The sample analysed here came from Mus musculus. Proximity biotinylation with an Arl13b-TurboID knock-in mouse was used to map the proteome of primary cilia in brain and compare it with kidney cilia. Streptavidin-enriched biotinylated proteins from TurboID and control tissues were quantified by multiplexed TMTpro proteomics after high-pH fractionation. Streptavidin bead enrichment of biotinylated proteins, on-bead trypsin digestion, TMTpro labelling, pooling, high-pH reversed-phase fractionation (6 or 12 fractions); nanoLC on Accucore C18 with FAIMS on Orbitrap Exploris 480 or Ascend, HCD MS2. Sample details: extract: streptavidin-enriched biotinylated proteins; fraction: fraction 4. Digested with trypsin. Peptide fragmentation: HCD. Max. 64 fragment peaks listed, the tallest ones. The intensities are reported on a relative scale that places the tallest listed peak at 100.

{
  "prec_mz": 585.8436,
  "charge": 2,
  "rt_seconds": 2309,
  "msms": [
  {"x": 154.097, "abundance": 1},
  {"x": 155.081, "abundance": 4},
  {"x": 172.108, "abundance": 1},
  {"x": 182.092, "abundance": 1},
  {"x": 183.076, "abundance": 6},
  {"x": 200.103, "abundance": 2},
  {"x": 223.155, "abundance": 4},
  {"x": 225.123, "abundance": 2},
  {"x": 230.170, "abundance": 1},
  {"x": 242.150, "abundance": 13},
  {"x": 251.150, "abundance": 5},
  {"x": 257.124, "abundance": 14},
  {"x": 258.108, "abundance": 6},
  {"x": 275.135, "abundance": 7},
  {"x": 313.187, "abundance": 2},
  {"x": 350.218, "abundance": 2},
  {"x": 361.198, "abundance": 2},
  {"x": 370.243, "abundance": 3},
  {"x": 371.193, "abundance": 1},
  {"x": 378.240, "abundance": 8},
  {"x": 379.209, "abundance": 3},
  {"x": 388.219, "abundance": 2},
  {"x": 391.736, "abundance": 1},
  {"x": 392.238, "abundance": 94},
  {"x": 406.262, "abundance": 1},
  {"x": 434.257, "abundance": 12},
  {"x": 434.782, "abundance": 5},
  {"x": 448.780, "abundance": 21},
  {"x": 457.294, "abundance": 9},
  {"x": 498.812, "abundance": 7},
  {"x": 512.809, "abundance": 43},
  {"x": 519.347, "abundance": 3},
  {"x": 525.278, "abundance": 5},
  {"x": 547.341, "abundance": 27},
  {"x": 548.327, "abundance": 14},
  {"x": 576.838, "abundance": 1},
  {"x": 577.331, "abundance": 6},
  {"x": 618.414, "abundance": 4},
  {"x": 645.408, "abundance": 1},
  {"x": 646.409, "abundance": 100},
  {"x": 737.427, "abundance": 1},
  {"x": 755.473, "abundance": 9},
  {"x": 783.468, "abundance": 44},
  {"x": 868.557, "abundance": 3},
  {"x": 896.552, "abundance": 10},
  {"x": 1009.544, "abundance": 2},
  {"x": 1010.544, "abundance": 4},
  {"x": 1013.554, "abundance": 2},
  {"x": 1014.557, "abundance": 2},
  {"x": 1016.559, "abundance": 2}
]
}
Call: [TMTpro]-EIVHIQAG (confidence 0.50) or [TMTpro]-EIVHLQAG (confidence 0.50)
I/L variants: identical fragment masses.
Precursor neutral mass: 1169.673 Da
Fragment assignments for the leading candidate: 172.108 int(QA-CO) | 200.103 int(QA) | 223.155 int(HI-CO) | 242.150 int(IQ) | 251.150 int(HI) | 257.124 y3-H2O | 258.108 y3-NH3 | 275.135 y3 | 313.187 int(IQA) | 350.218 int(IVH) | 371.193 y4-NH3 | 379.209 int(HIQ) | 388.219 y4 | 392.238 b4^2 | 406.262 a1 | 434.257 b1 | 448.780 b5^2 | 512.809 b6^2 | 519.347 a2 | 525.278 y5 | 547.341 b2 | 548.327 b7^2 | 576.838 precursor-H2O^2 | 577.331 precursor-NH3^2 | 618.414 a3 | 646.409 b3 | 737.427 y7 | 755.473 a4 | 783.468 b4 | 868.557 a5 | 896.552 b5